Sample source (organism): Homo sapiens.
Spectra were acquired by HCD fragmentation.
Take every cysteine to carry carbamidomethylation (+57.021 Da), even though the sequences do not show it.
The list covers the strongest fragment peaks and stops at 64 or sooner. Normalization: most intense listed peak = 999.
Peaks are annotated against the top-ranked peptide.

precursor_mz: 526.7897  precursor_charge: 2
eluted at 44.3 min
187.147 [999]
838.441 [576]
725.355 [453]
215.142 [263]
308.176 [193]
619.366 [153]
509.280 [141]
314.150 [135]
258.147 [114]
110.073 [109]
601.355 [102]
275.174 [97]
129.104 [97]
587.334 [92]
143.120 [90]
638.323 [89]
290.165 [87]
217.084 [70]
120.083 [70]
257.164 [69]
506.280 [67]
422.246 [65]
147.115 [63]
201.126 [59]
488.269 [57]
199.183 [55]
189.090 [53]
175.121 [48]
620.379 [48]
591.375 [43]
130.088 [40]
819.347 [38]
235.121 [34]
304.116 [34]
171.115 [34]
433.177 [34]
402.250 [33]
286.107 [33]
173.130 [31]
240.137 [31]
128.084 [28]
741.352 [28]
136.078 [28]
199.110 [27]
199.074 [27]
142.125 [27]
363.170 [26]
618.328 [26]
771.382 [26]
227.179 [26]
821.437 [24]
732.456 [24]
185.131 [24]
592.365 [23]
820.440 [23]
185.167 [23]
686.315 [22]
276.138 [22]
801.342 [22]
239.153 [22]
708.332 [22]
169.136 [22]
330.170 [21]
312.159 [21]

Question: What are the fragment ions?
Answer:
147.115: y1
275.174: y2
422.246: y3
509.280: y4
638.323: y5
725.355: y6
838.441: y7
215.142: b2
129.104: y1-H2O
130.088: y1-NH3
257.164: y2-H2O
258.147: y2-NH3
708.332: y6-NH3
187.147: a2
173.130: internal-IS-CO
189.090: internal-SE-CO
199.074: internal-SE-H2O
199.183: internal-II-CO
201.126: internal-IS
217.084: internal-SE
227.179: internal-II
276.138: internal-FQ
286.107: internal-SES-H2O
304.116: internal-SES
312.159: internal-ISE-H2O
330.170: internal-ISE
363.170: internal-SFQ
120.083: immonium F

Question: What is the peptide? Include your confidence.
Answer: TIISESFQK (0.99)

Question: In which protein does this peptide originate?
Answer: T-complex protein 1 subunit delta (CCT4, P50991), residues 131 to 139.